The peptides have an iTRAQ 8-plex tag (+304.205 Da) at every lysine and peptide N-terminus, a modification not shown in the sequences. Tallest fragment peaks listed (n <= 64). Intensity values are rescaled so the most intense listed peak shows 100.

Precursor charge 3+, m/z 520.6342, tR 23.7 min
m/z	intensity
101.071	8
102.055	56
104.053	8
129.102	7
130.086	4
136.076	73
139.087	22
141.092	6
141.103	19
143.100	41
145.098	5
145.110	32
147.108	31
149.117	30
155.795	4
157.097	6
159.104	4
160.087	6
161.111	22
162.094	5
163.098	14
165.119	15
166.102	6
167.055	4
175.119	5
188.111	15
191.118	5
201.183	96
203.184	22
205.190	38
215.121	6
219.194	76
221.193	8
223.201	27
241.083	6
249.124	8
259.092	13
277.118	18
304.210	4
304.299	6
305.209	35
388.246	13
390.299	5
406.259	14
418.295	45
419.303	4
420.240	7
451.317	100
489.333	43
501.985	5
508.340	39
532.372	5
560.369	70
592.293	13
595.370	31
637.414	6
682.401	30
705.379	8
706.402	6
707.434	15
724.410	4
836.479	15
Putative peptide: IAAFEESGK
Certainty: confident
Close rivals: none
Elemental formula: C56[13C]14H114N16[15N]2O21
Monoisotopic mass: 1558.8816 Da
Error: -0.6 ppm
Intensity explained: 36%
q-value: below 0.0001
Source protein: 1-phosphatidylinositol 4,5-bisphosphate phosphodiesterase (A0A3Q1G8B1)
Residues: 741-749
Organism: Acanthochromis polyacanthus
Precursor neutral mass: 1558.881 Da
What each peak is: y1 at 451.32; y2 at 508.34; y3 at 595.37; y4 at 724.41; b1 at 418.30; b2 at 489.33; b3 at 560.37; b4 at 707.43; b5 at 836.48; y4-H2O at 706.40; a1 at 390.30; a3 at 532.37; imm(E) at 102.06; whole tag at 305.21

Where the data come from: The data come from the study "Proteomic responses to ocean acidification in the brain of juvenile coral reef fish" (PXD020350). The sample originates from Acanthochromis polyacanthus. Proteolytic enzyme: trypsin. The spectra were recorded on Q Exactive HF.